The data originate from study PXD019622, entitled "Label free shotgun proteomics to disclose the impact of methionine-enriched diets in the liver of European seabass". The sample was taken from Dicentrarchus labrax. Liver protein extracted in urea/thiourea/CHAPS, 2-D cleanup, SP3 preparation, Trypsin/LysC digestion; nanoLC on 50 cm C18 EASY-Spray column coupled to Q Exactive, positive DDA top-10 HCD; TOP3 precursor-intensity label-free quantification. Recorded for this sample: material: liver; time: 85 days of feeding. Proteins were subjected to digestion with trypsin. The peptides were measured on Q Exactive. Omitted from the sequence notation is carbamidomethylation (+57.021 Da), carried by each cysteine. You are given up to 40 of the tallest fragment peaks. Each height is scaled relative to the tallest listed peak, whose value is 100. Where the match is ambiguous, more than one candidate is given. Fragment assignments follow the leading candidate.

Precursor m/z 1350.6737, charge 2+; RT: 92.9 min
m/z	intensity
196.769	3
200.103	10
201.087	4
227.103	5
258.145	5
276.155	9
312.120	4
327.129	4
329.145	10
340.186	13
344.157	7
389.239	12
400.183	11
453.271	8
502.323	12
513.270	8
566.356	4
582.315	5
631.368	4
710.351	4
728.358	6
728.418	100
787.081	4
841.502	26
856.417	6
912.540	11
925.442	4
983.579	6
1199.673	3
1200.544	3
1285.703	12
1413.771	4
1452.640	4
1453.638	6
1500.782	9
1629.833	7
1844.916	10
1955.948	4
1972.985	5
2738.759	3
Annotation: y6 at 728.42; y7 at 841.50; int LPE at 340.19; y12 at 1285.70; y3 at 389.24; y4 at 502.32; b4 at 400.18; y8 at 912.54; b2 at 200.10; b3 at 329.15; y17 at 1844.92; y2 at 276.16; y14 at 1500.78; b5 at 513.27; int LPEL at 453.27; y15 at 1629.83; int SQQ at 344.16; y9 at 983.58; b8 at 856.42; b7 at 728.36; int PELLE at 582.32; y2-H2O at 258.15; int PE at 227.10; y18 at 1972.99; b3-NH3 at 312.12; y5 at 631.37; b9-H2O at 925.44; b7-H2O at 710.35; int EA at 201.09; y13 at 1413.77; y18-NH3 at 1955.95; b11 at 1200.54
Rank 1: AQEALSQQSQESQSNTAALPELLEK (prob. 0.99)
Mass error: +2.9 ppm
Explained intensity: 91%
Backbone bonds with an ion: 18 of 24
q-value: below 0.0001
Order not shown by the fragments: A1-Q2, S6-Q7, S9-Q10, S14-T16, E24-K25